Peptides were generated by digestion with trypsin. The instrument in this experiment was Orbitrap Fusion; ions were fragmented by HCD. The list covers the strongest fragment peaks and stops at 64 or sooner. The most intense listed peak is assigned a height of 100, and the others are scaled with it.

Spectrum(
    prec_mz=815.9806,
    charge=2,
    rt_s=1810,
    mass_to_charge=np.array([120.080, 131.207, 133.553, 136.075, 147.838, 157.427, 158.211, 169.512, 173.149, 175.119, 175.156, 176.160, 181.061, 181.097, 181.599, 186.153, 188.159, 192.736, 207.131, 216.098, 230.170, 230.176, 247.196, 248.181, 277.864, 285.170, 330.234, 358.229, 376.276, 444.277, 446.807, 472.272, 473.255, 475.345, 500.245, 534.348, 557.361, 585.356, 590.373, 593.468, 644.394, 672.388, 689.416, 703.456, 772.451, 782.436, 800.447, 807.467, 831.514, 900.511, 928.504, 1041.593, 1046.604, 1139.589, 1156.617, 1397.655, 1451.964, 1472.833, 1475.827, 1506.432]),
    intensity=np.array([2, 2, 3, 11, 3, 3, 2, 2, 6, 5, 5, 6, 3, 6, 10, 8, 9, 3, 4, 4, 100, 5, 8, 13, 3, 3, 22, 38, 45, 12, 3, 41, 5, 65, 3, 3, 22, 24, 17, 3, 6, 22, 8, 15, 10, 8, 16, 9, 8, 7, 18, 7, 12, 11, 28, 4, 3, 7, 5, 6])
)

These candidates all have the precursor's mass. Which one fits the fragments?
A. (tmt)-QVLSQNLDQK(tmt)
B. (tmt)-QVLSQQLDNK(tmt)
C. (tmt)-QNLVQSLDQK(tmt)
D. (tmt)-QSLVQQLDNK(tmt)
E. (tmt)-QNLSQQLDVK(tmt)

Option E.

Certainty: confident, 99%
Interpreted peaks:
* 216.098 = internal SQ
* 230.170 = cleaved tag
* 330.234 = a1
* 358.229 = b1
* 376.276 = y1
* 444.277 = a2
* 472.272 = b2
* 475.345 = y2
* 557.361 = a3
* 585.356 = b3
* 590.373 = y3
* 644.394 = a4
* 672.388 = b4
* 703.456 = y4
* 772.451 = a5
* 782.436 = b5-H2O
* 800.447 = b5
* 807.467 = prec-NH3 2+
* 831.514 = y5
* 900.511 = a6
* 928.504 = b6
* 1041.593 = b7
* 1046.604 = y7
* 1139.589 = b8-NH3
* 1156.617 = b8